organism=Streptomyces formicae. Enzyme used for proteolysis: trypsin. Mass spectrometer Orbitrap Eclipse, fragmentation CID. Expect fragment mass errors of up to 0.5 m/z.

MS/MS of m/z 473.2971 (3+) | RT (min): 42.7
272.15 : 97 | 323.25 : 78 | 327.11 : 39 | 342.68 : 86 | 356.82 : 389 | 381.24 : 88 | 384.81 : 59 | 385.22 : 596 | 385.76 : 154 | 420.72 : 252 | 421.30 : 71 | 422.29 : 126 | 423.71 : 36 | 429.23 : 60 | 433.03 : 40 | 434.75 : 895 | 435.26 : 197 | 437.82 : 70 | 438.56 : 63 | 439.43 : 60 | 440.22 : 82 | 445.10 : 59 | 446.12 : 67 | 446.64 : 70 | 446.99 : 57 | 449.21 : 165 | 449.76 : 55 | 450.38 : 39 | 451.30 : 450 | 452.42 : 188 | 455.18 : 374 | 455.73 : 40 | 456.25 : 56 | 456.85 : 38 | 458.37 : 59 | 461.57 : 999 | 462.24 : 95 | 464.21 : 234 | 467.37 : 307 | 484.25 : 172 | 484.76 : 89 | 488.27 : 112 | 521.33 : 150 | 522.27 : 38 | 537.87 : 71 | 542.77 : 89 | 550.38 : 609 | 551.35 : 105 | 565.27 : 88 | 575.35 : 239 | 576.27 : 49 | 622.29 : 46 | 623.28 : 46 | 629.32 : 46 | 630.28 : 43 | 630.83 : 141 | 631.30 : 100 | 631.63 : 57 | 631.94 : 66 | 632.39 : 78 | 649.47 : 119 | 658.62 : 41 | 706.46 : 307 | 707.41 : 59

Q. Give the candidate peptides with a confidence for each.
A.
#1 [+304.2071]-AAGAHGVVK[+304.2071] (confidence 99%)

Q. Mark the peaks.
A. b5²⁺ (356.82); b6²⁺ (385.22); y5²⁺ (422.29); b2-H2O (429.23); b7²⁺ (434.75); y1 (451.30); y1+i (452.42); p-H2O³⁺ (467.37); b8²⁺ (484.25); y2 (550.38); y2+i (551.35); b4 (575.35); b4+i (576.27); y3 (649.47); y4 (706.46); y4+i (707.41)